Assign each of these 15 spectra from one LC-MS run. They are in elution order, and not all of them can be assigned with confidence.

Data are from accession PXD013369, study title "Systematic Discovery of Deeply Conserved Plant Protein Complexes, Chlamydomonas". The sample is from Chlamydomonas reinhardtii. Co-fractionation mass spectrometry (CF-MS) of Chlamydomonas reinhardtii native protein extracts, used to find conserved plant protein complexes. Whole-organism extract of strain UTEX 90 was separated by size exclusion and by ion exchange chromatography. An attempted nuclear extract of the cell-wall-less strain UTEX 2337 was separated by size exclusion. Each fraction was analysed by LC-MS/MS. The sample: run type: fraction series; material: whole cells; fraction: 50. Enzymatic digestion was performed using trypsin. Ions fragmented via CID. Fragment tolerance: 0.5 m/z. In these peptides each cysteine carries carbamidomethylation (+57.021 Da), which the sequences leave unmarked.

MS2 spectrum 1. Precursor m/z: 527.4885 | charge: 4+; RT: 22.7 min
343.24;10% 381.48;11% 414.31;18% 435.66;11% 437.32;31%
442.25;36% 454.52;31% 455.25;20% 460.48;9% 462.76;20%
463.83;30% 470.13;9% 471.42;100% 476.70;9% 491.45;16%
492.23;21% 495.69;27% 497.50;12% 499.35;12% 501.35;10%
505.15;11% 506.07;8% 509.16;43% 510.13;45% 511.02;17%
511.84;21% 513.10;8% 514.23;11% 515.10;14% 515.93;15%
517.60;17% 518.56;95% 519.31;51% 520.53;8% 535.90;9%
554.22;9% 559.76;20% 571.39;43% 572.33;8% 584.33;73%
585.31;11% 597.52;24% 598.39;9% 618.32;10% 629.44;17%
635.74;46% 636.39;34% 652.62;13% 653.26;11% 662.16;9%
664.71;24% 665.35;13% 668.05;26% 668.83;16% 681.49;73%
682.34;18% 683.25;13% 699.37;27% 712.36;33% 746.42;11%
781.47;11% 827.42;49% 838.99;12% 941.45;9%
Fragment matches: 571.39: y9++; 681.49: y11++; 781.47: y13++; 838.99: y14++; 635.74: y16+++; 518.56: b10++
Interpretation: NSDLDAEGYAQVHNECKR as its M+1 isotope (0.98)
Chemical formula: C85H132N28O33S
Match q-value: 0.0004
Observed mass: 2105.925 Da (M+1 peak)

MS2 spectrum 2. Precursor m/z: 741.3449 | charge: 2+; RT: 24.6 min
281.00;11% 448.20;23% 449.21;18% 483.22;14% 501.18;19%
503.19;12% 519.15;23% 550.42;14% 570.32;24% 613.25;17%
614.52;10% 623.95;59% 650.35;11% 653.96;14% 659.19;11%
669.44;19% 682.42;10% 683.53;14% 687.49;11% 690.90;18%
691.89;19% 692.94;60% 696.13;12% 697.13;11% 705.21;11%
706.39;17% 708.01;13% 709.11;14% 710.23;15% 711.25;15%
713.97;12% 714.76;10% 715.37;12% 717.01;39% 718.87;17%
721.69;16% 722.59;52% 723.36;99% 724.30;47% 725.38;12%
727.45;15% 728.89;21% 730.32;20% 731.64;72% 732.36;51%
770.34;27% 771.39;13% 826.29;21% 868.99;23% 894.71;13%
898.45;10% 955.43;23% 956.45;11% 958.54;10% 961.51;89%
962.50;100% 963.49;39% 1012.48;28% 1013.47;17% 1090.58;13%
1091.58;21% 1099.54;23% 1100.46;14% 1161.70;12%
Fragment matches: 570.32: y4; 669.44: y5; 770.34: y6; 898.45: y8; 955.43: y9; 1012.48: y10; 1099.54: y11; 550.42: y11++; 623.95: y12++; 711.25: b8; 731.64: precursor-H2O++; 771.39: y6 M+1; 956.45: y9 M+1; 1013.47: y10 M+1; 1100.46: y11 M+1
Interpretation: YAFSGGGATVEEHR as its M+1 isotope (0.99)
Chemical formula: C64H93N19O22
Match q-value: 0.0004
Observed mass: 1480.675 Da (M+1 peak)

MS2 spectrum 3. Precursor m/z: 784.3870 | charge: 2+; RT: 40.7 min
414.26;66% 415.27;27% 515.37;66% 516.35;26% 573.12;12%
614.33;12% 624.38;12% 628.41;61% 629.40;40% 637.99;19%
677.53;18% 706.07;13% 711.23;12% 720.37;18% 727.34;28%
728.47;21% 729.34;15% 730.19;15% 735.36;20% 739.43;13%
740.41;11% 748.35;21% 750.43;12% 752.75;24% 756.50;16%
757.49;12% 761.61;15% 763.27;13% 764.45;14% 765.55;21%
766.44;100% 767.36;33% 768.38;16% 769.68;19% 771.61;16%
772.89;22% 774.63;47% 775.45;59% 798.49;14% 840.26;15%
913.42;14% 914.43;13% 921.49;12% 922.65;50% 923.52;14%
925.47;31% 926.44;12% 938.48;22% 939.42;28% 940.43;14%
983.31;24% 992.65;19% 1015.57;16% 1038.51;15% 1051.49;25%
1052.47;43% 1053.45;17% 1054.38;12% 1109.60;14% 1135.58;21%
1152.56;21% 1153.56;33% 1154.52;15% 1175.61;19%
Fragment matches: 414.26: y4; 515.37: y5; 628.41: y6; 727.34: y7; 798.49: y8; 913.42: y9; 938.48: b8; 1051.49: b9; 1152.56: b10; 774.63: precursor-H2O++; 516.35: y5 M+1
Interpretation: YEVCTDAVLTPAAR as its M+2 isotope (0.90)
Chemical formula: C67H108N18O23S
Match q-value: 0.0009
Observed mass: 1566.759 Da (M+2 peak)

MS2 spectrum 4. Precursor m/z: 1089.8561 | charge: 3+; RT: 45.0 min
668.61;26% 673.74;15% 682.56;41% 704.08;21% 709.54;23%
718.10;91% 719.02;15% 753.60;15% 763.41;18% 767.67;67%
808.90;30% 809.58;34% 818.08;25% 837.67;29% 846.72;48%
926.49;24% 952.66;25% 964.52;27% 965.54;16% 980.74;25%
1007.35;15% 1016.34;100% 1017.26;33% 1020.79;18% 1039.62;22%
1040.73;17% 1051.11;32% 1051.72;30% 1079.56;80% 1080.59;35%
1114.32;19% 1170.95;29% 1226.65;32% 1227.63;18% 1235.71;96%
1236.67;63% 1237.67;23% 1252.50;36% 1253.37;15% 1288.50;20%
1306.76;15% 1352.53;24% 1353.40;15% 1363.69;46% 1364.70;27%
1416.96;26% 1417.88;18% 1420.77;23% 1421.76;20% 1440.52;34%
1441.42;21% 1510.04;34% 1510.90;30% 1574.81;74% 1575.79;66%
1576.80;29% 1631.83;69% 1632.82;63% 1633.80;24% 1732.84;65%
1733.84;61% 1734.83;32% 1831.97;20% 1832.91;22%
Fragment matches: 763.41: y7; 926.49: y8; 1039.62: y9; 1235.71: y11; 1306.76: y12; 1363.69: y13; 682.56: y13++; 1420.77: y14; 1574.81: y16; 1631.83: y17; 1732.84: y18; 1831.97: y19; 1020.79: y21++; 1440.52: y29++; 846.72: b16++; 952.66: b19++; 1016.34: b21++; 1170.95: b24++; 1252.50: b25++; 1288.50: b26++; 1352.53: b27++; 1510.04: b30++; 1007.35: b30+++ or b21-H2O++; 1040.73: y9 M+1; 1236.67: y11 M+1; 1421.76: y14 M+1; 1575.79: y16 M+1; 1632.82: y17 M+1; 1733.84: y18 M+1; 1832.91: y19 M+1
Interpretation: DRDGVGHN[Deamidated]IDFHAVTGPGGGAPVLYAEEGETK as its M+1 isotope (0.70) or DRDGVGHNIDFHAVTGPGGGAPVLYAEEGETK as its M+2 isotope (0.20)
Either deamidation, or the instrument picked a heavier isotope.
Observed mass: 3266.546 Da (M+1 peak)

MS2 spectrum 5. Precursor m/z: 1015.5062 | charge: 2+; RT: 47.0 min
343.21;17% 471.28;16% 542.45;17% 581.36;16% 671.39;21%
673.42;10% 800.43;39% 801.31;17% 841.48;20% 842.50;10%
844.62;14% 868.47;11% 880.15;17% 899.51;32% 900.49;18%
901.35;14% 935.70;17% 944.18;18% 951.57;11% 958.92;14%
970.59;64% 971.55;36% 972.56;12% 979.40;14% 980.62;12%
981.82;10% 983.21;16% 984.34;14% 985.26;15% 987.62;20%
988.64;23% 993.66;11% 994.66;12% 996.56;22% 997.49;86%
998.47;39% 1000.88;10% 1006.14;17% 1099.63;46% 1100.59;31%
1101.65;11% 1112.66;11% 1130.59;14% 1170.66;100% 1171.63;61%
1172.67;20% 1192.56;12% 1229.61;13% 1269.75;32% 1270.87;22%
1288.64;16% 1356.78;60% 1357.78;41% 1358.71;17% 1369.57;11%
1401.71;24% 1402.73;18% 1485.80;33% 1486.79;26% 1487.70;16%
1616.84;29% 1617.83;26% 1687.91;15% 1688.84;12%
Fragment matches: 343.21: y3; 471.28: y4; 542.45: y5; 671.39: y6; 800.43: y7; 899.51: y8; 970.59: y9; 1099.63: y10; 1170.66: y11; 1269.75: y12; 1356.78: y13; 1485.80: y14; 1616.84: y15; 1687.91: y16; 844.62: y16++; 880.15: y17++; 944.18: y18++; 673.42: b7; 1130.59: b12; 1229.61: b13; 1358.71: b14; 841.48: b9-H2O; 1006.14: precursor-H2O++; 801.31: y7 M+1; 900.49: y8 M+1; 971.55: y9 M+1; 1100.59: y10 M+1; 1171.63: y11 M+1; 1270.87: y12 M+1; 1357.78: y13 M+1; 1486.79: y14 M+1; 1617.83: y15 M+1; 1688.84: y16 M+1
Interpretation: AAQAAMESVAEAVEEAKPAR as its M+1 isotope (0.99)
Chemical formula: C84H141N25O31S
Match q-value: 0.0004
Observed mass: 2028.998 Da (M+1 peak)

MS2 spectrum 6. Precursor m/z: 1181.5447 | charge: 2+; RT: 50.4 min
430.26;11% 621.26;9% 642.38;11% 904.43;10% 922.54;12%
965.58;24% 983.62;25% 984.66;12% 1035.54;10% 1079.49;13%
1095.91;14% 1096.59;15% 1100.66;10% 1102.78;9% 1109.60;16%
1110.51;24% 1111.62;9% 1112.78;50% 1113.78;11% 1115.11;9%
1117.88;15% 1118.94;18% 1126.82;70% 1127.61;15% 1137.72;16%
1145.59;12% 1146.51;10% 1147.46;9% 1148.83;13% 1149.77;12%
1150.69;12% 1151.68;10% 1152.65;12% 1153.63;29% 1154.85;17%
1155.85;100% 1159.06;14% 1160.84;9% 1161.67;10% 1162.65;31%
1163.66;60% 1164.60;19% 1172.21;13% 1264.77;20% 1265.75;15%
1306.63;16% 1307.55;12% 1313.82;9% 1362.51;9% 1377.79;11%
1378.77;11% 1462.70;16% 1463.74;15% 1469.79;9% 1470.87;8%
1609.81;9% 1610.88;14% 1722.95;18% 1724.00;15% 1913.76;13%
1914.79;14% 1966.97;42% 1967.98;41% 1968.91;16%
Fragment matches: 430.26: y4; 642.38: y6; 1079.49: y10; 1306.63: y12; 1462.70: y14; 1609.81: y15; 1722.95: y16; 1966.97: y18; 1112.78: y20++; 621.26: b5-H2O; 1913.76: b17-H2O; 1172.21: precursor-H2O++; 1307.55: y12 M+1; 1463.74: y14 M+1; 1724.00: y16 M+1; 1967.98: y18 M+1
Interpretation: HPCEDLFGVQVCGGYPDALAR as its M+1 isotope (0.90)
Chemical formula: C102H153N29O32S2
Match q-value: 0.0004
Observed mass: 2361.075 Da (M+1 peak)

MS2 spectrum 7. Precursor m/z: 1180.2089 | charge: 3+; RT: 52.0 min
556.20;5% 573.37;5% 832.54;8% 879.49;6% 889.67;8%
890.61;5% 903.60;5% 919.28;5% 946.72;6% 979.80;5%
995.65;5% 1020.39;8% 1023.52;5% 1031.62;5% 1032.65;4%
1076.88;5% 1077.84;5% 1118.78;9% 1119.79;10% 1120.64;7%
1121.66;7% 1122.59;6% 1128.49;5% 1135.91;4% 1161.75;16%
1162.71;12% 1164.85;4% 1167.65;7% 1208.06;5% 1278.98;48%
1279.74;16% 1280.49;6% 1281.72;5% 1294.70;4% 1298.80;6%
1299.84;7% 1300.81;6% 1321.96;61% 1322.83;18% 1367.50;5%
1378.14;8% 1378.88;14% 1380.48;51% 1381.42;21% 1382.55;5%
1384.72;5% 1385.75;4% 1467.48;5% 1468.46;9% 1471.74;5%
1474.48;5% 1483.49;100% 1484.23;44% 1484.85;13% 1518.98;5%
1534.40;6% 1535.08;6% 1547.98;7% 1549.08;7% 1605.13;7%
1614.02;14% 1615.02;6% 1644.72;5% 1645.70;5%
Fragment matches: 995.65: y9; 1294.70: y12; 1321.96: y24++; 1378.14: y25++; 1483.49: y27++; 1518.98: y28++; 573.37: b6; 879.49: b9-NH3
Interpretation: NTDNGAPIIPIDEQDMSVDMSPSDSPVDTHALR as its M+1 isotope (0.80) or other (0.20)
Observed mass: 3537.605 Da (M+1 peak)

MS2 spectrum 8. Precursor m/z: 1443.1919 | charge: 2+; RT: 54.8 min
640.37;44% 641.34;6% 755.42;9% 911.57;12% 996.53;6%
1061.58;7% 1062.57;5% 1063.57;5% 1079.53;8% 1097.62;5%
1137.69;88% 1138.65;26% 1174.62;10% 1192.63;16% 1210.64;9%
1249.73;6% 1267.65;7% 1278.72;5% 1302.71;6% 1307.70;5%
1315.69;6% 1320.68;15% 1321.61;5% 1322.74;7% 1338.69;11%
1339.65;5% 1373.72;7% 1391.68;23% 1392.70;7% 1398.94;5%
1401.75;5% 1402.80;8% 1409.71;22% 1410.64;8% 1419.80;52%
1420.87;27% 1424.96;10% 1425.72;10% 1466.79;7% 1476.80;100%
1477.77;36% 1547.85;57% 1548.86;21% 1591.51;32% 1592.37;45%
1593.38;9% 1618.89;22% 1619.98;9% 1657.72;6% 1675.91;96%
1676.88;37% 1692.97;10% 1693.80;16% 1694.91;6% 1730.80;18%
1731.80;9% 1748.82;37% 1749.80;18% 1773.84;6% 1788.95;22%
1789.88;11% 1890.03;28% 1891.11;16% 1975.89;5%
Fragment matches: 640.37: y6; 755.42: y7; 911.57: y9; 1137.69: y11; 1322.74: y13; 1419.80: y14; 1476.80: y15; 1547.85: y16; 1618.89: y17; 1675.91: y18; 1788.95: y19; 1890.03: y20; 996.53: b8; 1097.62: b9; 1210.64: b10; 1267.65: b11; 1338.69: b12; 1409.71: b13; 1466.79: b14; 1748.82: b17; 1401.75: y14-H2O; 1402.80: y14-NH3; 1174.62: y24-H2O++; 1079.53: b9-H2O; 1192.63: b10-H2O; 1249.73: b11-H2O; 1320.68: b12-H2O; 1391.68: b13-H2O; 1730.80: b17-H2O; 641.34: y6 M+1; 1138.65: y11 M+1; 1339.65: b12 M+1; 1410.64: b13 M+1; 1420.87: y14 M+1; 1477.77: y15 M+1; 1548.86: y16 M+1; 1619.98: y17 M+1; 1676.88: y18 M+1; 1749.80: b17 M+1; 1789.88: y19 M+1; 1891.11: y20 M+1
Interpretation: MMEQFESLTLGAAGPGQPEGVDPASLPR (0.90)
Chemical formula: C124H197N33O42S2
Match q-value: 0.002
Observed mass: 2884.369 Da

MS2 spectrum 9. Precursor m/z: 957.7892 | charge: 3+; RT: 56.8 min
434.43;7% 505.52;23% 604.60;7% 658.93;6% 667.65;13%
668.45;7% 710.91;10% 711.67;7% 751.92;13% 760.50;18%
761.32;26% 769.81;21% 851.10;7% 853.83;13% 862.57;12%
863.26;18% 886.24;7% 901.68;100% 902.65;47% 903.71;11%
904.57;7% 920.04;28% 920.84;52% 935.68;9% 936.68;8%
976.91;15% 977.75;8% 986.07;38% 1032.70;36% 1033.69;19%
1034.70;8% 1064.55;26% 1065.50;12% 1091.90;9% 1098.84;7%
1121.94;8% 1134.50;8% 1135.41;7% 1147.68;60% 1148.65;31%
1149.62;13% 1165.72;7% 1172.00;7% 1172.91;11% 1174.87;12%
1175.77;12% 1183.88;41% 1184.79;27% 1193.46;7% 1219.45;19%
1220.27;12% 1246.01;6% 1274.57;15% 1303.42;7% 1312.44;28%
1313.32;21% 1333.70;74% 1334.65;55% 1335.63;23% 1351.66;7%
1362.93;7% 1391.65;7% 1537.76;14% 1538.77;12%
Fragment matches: 434.43: y3; 505.52: y4; 604.60: y5; 901.68: y8; 1032.70: y9; 1147.68: y10; 1333.70: y11; 935.68: b7; 1064.55: b8; 1165.72: b9; 1351.66: b11; 1537.76: b13; 769.81: b13++; 862.57: b14++; 920.04: b15++; 1098.84: b18++; 1134.50: b19++; 1183.88: b20++; 1219.45: b21++; 1312.44: b22++; 710.91: b12-H2O++; 1174.87: b20-H2O++; 1303.42: b22-H2O++; 667.65: y11++ or b11-H2O++; 760.50: y13++ or b13-H2O++; 853.83: y15++ or b14-H2O++; 902.65: y8 M+1; 1033.69: y9 M+1; 1065.50: b8 M+1; 1334.65: y11 M+1; 1538.77: b13 M+1
Interpretation: KPYWFNVETGESVWDMPEAVAWTK as its M+1 isotope (0.90) or KPYWFN[Deamidated]VETGESVWDMPEAVAWTK (0.10)
Either deamidation, or the instrument picked a heavier isotope.
Chemical formula: C135H188N30O38S
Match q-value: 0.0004
Observed mass: 2870.346 Da (M+1 peak)

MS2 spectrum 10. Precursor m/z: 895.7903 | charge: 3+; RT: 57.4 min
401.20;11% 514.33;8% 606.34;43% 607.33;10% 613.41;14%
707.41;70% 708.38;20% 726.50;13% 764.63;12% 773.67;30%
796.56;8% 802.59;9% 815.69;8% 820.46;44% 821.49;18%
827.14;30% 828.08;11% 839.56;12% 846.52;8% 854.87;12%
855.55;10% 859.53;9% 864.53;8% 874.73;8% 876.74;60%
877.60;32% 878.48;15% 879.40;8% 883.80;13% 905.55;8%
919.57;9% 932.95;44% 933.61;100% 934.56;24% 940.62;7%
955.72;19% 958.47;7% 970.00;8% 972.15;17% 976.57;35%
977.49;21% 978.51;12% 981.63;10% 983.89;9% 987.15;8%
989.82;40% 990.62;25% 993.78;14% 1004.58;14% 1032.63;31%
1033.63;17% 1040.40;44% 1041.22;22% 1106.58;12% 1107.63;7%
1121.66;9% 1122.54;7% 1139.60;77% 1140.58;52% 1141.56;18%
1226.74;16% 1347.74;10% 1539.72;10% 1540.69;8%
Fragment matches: 606.34: y5; 707.41: y6; 820.46: y7; 933.61: y8; 1032.63: y9; 1347.74: y12; 773.67: y14++; 854.87: y15++; 905.55: b8; 976.57: b9; 1139.60: b10; 1539.72: b14; 827.14: b15++; 876.74: b16++; 932.95: b17++; 989.82: b18++; 1040.40: b19++; 764.63: y14-H2O++; 958.47: b9-H2O; 1121.66: b10-H2O; 607.33: y5 M+1; 708.38: y6 M+1; 821.49: y7 M+1; 934.56: y8 M+1; 977.49: b9 M+1; 1033.63: y9 M+1; 1140.58: b10 M+1; 1540.69: b14 M+1
Interpretation: QGFVLTCVAYPTSDIVILTDQESK as its M+1 isotope (0.90)
Chemical formula: C119H190N28O40S
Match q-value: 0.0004
Observed mass: 2684.349 Da (M+1 peak)

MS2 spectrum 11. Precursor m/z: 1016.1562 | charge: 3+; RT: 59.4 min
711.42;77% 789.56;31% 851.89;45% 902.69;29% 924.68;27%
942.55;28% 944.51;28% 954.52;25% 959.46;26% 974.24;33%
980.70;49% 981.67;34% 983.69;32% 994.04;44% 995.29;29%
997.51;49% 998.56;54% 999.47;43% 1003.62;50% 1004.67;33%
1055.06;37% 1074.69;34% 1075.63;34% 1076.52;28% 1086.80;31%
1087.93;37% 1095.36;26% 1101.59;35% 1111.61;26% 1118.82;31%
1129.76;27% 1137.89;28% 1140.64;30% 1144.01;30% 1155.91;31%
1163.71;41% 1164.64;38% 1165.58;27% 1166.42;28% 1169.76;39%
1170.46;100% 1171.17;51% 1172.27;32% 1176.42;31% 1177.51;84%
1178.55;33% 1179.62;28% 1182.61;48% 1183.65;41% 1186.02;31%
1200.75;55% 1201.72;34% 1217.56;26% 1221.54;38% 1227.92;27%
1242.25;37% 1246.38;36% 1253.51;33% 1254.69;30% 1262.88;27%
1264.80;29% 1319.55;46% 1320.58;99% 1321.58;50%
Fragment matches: 789.56: y7; 1003.62: y9; 1074.69: y10; 1319.55: y13; 1140.64: b10; 1253.51: b11; 1004.67: y9 M+1; 1254.69: b11 M+1
Interpretation: MVAYGPVFCDITWGAGGSTADVTLDIATR as its M+2 isotope (0.80) or other (0.20)
Observed mass: 3045.447 Da (M+2 peak)

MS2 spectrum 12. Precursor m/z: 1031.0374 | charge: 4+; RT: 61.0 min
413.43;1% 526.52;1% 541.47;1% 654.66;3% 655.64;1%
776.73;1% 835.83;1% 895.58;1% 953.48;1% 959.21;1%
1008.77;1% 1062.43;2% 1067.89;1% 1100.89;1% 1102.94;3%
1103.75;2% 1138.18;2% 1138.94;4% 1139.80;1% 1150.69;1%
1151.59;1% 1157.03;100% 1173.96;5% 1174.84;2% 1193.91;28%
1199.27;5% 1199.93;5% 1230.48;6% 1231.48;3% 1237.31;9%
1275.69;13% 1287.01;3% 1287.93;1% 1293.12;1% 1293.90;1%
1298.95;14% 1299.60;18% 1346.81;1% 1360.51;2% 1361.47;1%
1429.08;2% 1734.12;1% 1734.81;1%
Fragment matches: 1102.94: y22++; 1138.18: y23++; 1173.96: y24++; 1230.48: y25++; 1287.01: y26++; 1360.51: y27++; 1429.08: y28++; 1199.27: y35+++; 1298.95: y38+++; 1275.69: b23++
Interpretation: ILADLQPADVEVHFIIAACENMVAGAGLRPGDILTSASGK as its M+1 isotope (0.85) or other (0.15)
Chemical formula: C180H295N49O57S2
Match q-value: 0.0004
Observed mass: 4120.120 Da (M+1 peak)

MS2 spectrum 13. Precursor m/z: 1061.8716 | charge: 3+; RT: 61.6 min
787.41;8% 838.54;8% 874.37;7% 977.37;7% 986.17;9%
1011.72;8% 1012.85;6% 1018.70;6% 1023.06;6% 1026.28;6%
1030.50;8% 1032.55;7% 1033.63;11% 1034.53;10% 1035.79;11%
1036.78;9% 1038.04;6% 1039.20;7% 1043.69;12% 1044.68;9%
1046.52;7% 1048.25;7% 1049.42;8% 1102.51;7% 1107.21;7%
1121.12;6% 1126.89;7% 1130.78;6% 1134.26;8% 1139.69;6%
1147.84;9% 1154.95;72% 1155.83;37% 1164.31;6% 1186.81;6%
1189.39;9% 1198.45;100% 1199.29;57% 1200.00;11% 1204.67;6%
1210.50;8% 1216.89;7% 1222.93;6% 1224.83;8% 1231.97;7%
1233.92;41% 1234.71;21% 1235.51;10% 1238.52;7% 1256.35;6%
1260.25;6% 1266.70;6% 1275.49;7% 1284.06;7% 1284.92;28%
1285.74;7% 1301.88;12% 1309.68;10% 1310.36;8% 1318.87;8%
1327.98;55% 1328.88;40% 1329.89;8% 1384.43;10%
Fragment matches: 1238.52: y11; 1154.95: y21++; 1198.45: y22++; 1233.92: y23++; 1327.98: y25++; 1384.43: y26++; 787.41: b7; 874.37: b8; 1224.83: y23-H2O++; 1030.50: a10
Interpretation: LDWLSTASPSDSWSLAILGDLHLAPEQMK as its M+2 isotope (0.60) or other (0.40)
Observed mass: 3182.593 Da (M+2 peak)

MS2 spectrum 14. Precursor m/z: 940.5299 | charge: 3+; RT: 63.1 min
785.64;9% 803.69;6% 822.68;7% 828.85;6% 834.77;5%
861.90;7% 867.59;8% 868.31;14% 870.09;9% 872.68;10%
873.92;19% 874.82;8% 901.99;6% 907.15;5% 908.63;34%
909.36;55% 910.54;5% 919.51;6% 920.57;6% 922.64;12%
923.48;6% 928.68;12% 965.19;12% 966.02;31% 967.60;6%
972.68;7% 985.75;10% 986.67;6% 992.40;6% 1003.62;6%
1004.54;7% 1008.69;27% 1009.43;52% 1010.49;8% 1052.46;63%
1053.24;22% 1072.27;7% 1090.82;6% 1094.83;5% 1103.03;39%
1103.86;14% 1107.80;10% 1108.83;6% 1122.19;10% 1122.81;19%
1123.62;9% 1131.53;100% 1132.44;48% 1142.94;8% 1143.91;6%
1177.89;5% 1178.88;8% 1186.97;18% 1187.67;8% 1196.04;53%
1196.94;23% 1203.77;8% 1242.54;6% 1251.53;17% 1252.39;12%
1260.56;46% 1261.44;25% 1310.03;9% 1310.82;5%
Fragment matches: 822.68: y7; 908.63: y16++; 965.19: y17++; 1008.69: y18++; 1052.46: y19++; 1131.53: y21++; 1196.04: y22++; 1260.56: y23++; 1310.03: y24++; 1003.62: b10; 1103.03: y20++ or b21-H2O++
Interpretation: SLVEEGTSSIPTLSLLLQQLIGHLNR as its M+1 isotope (0.85) or other (0.15)
Chemical formula: C124H212N34O40
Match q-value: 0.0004
Observed mass: 2818.568 Da (M+1 peak)

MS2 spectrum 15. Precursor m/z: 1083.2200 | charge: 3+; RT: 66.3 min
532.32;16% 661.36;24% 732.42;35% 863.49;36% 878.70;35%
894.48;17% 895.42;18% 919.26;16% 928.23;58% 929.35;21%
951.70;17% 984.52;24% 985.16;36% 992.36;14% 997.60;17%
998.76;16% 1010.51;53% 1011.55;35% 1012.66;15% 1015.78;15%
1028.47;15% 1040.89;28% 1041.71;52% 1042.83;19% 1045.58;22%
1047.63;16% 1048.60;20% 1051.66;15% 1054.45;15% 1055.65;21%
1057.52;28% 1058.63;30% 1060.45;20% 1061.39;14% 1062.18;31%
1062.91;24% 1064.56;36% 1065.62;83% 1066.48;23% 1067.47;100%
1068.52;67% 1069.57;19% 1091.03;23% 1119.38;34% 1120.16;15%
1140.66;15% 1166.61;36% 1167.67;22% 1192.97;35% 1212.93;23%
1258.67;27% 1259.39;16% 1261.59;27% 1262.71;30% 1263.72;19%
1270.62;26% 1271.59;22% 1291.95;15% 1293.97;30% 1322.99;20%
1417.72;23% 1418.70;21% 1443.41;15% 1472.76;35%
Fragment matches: 532.32: y4; 661.36: y5; 732.42: y6; 863.49: y7; 1010.51: y8; 1067.47: y9; 1166.61: y10; 1270.62: b14; 1417.72: b15; 878.70: b19++; 928.23: b20++; 984.52: b21++; 1119.38: b24++; 1192.97: b25++; 1293.97: b27++; 1262.71: y11-NH3; 1011.55: y8 M+1; 1068.52: y9 M+1; 1167.67: y10 M+1; 1263.72: y11-NH3 M+1; 1271.59: b14 M+1; 1418.70: b15 M+1
Interpretation: LDSEGGGLAEGQGVFGPLAVLLVGFMAEEVER as its M+1 isotope (0.70) or LDSEGGGLAEGQ[Deamidated]GVFGPLAVLLVGFMAEEVER (0.20)
Either deamidation, or the instrument picked a heavier isotope.
Observed mass: 3246.638 Da (M+1 peak)